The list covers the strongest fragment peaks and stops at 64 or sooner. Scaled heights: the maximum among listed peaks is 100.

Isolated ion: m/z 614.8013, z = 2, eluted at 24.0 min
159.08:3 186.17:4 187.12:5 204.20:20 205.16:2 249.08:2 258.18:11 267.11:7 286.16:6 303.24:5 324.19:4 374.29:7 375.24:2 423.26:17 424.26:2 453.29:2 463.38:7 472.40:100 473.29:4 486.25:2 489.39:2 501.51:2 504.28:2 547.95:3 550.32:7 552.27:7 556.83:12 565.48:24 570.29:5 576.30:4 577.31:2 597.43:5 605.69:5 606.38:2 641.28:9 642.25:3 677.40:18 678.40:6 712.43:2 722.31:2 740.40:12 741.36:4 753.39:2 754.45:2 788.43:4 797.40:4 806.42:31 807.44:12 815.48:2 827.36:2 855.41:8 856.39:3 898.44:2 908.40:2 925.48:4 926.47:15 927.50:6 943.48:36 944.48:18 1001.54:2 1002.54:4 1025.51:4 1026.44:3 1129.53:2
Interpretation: VWHETSDAVGK (prob. 99%)
Mods: none
Formula: C54H81N15O18
Calculated monoisotopic mass: 1227.5884 Da
Error: -0.3 ppm
Intensity explained: 80%
Backbone bonds with an ion: 9 of 10
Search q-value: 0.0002
Residues the ladder does not order: G10-K11
Ion assignments:
159.08 3 immonium W
186.17 4 y2-H2O
187.12 5 y2-NH3
204.20 20 y2
205.16 2 unknown
249.08 2 unknown
258.18 11 a2
267.11 7 unknown
286.16 6 b2
303.24 5 y3
324.19 4 unknown
374.29 7 y4
375.24 2 y4 iso1
423.26 17 b3
424.26 2 b3 iso1
453.29 2 unknown
463.38 7 unknown
472.40 100 y9^2
473.29 4 unknown
486.25 2 unknown
489.39 2 y5
501.51 2 unknown
504.28 2 unknown
547.95 3 unknown
550.32 7 unknown
552.27 7 b4
556.83 12 unknown
565.48 24 y10^2
570.29 5 unknown
576.30 4 y6
577.31 2 y6 iso1
597.43 5 unknown
605.69 5 unknown
606.38 2 unknown
641.28 9 unknown
642.25 3 unknown
677.40 18 y7
678.40 6 y7 iso1
712.43 2 a6
722.31 2 b6-H2O
740.40 12 b6
741.36 4 b6 iso1
753.39 2 unknown
754.45 2 unknown
788.43 4 y8-H2O
797.40 4 unknown
806.42 31 y8
807.44 12 y8 iso1
815.48 2 unknown
827.36 2 a7
855.41 8 b7
856.39 3 b7 iso1
898.44 2 unknown
908.40 2 b8-H2O
925.48 4 y9-H2O
926.47 15 b8
927.50 6 b8 iso1
943.48 36 y9
944.48 18 y9 iso1
1001.54 2 unknown
1002.54 4 unknown
1025.51 4 b9
1026.44 3 b9 iso1
1129.53 2 y10

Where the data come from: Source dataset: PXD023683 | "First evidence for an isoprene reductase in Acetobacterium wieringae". Experimental condition: organism: enrichment culture (Acetobacterium wieringae and Comamonas sp.); material: cells; medium: H2/bicarbonate minimal medium; treatment: no isoprene; time: 10 days. Protein digestion was performed with trypsin. Mass spectrometer Orbitrap Fusion Lumos, fragmentation HCD. MS2 resolution: low (0.5 m/z tolerance).